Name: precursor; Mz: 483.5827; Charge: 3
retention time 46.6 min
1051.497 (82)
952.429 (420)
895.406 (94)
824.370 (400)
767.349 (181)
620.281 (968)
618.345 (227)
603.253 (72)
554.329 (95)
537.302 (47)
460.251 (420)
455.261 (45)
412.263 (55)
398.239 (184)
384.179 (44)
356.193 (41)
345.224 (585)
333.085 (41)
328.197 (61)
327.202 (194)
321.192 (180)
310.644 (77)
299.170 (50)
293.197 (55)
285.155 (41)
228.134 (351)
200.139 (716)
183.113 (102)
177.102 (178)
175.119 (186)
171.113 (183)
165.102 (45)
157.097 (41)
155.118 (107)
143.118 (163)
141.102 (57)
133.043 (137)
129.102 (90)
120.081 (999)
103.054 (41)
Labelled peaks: 120.081 = Imm-F, 620.281 = y5, 200.139 = a2, 345.224 = y3, 952.429 = y9, 460.251 = y4, 824.370 = y7, 228.134 = b2, 327.202 = b3, 175.119 = y1, 398.239 = b4, 171.113 = int(VA), 767.349 = y6, 143.118 = int(VA-CO), 133.043 = Imm-C(cam), 554.329 = b6, 895.406 = y8, 129.102 = int(VG-CO), 1051.497 = y10, 310.644 = y5²⁺, 603.253 = y5-NH3, 328.197 = y3-NH3, 299.170 = int(AVGA), 537.302 = b6-NH3, 384.179 = y6²⁺, 333.085 = int(C(+57.02)DG), 157.097 = int(VG), 285.155 = int(VGAG)
Sequence: NIVAVGAGFC(+57.02)DGLR (prob. 0.99)
Theoretical neutral mass: 1447.7242 Da; Precursor mass error: +1.4 ppm; Explained intensity: 86%; Protein: Glycerol-3-phosphate dehydrogenase 1-like protein (GPD1L, Q8N335); Location: 207-220; Protein's organism: Homo sapiens; Precursor neutral mass: 1447.726 Da; Order taken from the database: N1-I2, G12-L13

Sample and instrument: Organism of origin: Homo sapiens. Conditions of this sample: material: right atrium biopsy; clinical group: mitral valve regurgitation; fraction: 11. The proteins had been digested by trypsin. MS/MS on Q Exactive, fragmentation by HCD.